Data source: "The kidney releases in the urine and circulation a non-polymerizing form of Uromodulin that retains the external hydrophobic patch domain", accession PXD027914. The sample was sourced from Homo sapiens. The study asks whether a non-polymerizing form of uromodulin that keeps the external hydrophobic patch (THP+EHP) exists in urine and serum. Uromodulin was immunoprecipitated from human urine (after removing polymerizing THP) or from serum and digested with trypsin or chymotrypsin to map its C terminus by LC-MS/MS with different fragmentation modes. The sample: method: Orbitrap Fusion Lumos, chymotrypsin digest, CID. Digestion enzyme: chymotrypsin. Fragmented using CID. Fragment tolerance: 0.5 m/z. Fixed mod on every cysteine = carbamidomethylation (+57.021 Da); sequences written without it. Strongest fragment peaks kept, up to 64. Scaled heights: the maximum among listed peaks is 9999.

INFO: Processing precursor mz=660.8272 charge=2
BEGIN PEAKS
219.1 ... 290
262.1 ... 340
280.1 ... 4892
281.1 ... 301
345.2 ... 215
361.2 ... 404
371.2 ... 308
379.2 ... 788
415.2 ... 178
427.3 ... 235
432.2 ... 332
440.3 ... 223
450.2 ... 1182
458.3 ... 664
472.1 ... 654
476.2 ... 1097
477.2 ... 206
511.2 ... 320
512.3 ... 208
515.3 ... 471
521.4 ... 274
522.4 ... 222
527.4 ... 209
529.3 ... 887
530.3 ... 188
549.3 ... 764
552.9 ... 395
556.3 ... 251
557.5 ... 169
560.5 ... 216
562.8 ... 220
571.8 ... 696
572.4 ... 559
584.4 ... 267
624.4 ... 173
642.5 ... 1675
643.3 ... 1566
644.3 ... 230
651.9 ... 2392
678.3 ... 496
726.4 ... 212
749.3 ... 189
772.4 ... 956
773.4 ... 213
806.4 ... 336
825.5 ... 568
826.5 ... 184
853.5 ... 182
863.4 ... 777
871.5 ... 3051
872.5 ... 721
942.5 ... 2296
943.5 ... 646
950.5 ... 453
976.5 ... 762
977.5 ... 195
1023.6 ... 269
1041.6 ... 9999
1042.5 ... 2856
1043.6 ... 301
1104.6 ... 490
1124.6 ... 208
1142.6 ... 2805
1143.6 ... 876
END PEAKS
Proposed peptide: SEKLGGAEVAVTC
Confidence: firm, 99%
Alternative assignments: none found
Elemental formula: C54H93N15O21S
Monoisotopic mass: 1319.6391 Da
Bonds covered: 11 of 12
Termini: one end was not made by the enzyme
Order not shown by the fragments: S1-E2
Explained peaks:
y2-18	262.1
y2	280.1
b3	345.2
y3-18	361.2
y3	379.2
y4-18	432.2
b4-18	440.3
y4	450.2
b4	458.3
b5	515.3
y5	549.3
y11(2+)	552.9
b6	572.4
precursor-18(2+)	651.9
y6	678.3
y7	749.3
b8	772.4
b8 isotope	773.4
y8	806.4
b9-18	853.5
y9	863.4
b9	871.5
b9 isotope	872.5
b10	942.5
b10 isotope	943.5
y10	976.5
y10 isotope	977.5
b11-18	1023.6
b11	1041.6
b11 isotope	1042.5
y11	1104.6
b12-18	1124.6
b12	1142.6
b12 isotope	1143.6